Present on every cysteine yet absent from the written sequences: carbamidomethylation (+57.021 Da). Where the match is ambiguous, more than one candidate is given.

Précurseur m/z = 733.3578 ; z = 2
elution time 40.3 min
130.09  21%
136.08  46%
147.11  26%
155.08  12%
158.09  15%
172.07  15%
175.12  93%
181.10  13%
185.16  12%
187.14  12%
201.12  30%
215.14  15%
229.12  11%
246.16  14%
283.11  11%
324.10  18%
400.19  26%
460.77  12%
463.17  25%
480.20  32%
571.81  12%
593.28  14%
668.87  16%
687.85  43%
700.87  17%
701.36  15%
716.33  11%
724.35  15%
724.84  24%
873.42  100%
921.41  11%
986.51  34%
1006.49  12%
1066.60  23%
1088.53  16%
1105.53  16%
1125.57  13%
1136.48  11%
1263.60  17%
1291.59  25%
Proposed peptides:
#1 YCRIPACIAGER (99%)
Formula: C61H100N20O18S2
Bond coverage: 6 of 11
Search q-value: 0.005
Measured neutral mass: 1464.701 Da
Peak identities:
136.08: imm. Y
158.09: y1-NH3+
175.12: y1+
324.10: b2+
463.17: b3-NH3+
480.20: b3+
571.81: y10++
593.28: b4+
724.35: parent-H2O++
724.84: parent-NH3++
873.42: y8+
921.41: b7+
986.51: y9+
1105.53: b9+
1125.57: y10-NH3+
1263.60: a11+
1291.59: b11+

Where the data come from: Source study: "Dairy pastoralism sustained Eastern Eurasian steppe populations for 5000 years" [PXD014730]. Sample conditions: organism: Homo sapiens (ancient); material: dental calculus; extract: demineralized, SP3 protein extraction. Proteins were subjected to digestion with trypsin. The data come from Q Exactive.